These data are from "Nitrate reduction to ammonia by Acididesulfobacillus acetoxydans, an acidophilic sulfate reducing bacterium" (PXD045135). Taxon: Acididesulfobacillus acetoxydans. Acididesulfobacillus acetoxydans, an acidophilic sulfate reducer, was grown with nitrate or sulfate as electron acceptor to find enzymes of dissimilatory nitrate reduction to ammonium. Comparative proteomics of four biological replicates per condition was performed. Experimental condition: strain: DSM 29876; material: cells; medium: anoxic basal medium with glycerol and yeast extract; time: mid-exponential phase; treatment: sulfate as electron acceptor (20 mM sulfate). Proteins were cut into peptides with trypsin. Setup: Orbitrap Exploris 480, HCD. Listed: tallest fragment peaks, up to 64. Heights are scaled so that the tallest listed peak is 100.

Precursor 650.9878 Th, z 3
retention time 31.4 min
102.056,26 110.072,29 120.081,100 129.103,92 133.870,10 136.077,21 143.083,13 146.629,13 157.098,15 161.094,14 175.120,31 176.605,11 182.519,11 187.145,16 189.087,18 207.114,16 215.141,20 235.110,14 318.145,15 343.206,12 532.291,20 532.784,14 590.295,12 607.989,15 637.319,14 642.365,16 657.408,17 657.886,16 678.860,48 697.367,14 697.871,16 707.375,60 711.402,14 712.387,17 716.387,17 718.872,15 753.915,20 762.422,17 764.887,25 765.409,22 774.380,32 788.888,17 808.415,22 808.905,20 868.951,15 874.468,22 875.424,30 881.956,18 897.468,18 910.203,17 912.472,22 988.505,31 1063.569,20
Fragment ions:
175.120  y1 +R
343.206  y3 +PA
637.319  y5 +MY
774.380  y6 +H
875.424  y7 +T
988.505  y8 +L
678.860  y12(2+)
707.375  y13(2+) +G
764.887  y14(2+) +D
808.415  y15(2+) +S
189.087  b2 +ST
318.145  b3-H2O
161.094  a2
187.145  int TL-CO
207.114  int FS-CO
215.141  int TL
235.110  int FS
110.072  imm(H)
120.081  imm(F)
136.077  imm(Y)
Top hit: STFSDGPGTLLTHMYPAR
Reliability: very strong
Mods: none
Molecular formula: C86H131N23O27S
Calculated mass: 1949.9305 Da
Precursor mass error: +5.6 ppm
Cleavages seen: 11 of 17
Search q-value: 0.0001
Neutral mass: 1949.942 Da
Residues the ladder does not order: S1-T2, P7-L10, M14-Y15, P16-A17